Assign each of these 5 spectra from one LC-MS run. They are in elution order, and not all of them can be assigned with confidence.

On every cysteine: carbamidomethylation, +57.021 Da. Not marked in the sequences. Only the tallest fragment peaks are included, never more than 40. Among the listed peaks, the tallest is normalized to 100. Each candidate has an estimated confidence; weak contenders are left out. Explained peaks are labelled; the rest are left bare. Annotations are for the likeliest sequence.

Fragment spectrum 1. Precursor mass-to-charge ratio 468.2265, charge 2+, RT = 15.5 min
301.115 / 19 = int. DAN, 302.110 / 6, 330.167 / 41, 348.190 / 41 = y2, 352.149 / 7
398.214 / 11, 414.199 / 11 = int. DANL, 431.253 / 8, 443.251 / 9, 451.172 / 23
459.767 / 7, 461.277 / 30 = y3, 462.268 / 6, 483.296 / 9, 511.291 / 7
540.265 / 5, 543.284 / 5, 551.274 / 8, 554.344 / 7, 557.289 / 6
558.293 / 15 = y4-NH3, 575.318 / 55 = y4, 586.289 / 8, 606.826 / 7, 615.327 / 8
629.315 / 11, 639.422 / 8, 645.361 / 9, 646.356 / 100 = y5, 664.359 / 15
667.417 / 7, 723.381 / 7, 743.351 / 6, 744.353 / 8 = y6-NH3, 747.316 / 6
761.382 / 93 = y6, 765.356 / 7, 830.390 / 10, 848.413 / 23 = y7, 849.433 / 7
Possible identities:
- SSDANLYR[Label:13C(6)15N(4)] (almost certain)
Molecular formula: C32[13C]6H60N8[15N]4O15

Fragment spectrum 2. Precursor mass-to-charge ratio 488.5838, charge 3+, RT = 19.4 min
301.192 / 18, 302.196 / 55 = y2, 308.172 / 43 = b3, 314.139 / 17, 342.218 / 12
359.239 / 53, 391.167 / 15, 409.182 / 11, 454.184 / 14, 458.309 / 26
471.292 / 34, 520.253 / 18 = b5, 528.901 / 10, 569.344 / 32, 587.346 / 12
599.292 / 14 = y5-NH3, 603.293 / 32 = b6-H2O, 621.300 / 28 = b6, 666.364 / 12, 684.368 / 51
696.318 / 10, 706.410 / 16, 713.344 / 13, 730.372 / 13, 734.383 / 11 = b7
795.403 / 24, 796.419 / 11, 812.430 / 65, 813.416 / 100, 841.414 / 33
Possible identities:
- LGHPDTLNQGEFK[Label:13C(6)15N(2)] (highly likely)
Molecular formula: C58[13C]6H98N16[15N]2O21

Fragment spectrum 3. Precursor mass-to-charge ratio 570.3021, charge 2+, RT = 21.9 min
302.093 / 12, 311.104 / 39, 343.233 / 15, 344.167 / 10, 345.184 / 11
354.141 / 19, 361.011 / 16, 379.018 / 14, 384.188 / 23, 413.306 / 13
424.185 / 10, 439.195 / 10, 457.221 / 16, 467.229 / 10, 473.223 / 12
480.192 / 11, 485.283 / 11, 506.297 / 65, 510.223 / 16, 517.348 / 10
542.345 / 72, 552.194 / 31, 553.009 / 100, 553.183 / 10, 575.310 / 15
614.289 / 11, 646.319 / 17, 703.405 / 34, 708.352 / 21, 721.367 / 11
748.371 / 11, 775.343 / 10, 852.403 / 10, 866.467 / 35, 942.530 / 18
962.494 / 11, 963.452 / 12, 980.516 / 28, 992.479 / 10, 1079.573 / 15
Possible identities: not identified

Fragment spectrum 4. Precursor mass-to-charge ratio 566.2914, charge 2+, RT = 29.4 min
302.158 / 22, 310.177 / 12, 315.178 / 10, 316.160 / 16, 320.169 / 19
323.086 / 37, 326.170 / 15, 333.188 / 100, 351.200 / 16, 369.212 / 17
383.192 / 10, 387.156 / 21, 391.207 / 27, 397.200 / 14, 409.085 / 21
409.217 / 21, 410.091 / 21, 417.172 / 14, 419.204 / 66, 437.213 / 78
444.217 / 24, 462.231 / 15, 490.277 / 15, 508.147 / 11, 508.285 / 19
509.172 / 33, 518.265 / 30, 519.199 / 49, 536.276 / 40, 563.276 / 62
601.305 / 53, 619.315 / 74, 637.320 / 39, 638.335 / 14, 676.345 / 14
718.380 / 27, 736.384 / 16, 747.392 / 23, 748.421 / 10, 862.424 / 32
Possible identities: none found

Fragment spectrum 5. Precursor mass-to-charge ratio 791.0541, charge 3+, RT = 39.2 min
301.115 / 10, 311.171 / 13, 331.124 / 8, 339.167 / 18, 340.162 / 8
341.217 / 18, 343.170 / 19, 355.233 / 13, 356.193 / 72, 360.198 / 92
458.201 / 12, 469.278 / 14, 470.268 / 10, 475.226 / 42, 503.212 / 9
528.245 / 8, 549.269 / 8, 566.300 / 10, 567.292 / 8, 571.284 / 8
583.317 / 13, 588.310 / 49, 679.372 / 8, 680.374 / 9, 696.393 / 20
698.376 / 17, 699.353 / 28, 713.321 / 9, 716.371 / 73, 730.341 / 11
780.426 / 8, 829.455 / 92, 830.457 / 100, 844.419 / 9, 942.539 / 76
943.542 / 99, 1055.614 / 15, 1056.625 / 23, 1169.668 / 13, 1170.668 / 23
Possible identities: unidentified

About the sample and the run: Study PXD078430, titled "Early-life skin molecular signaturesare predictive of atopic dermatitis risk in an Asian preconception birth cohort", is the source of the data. The sample was prepared from Homo sapiens. Sample conditions: material: skin tape strip (antecubital fossa); time: month 3. Protein cleavage by trypsin. The instrument in this experiment was Orbitrap Eclipse; ions were fragmented by HCD.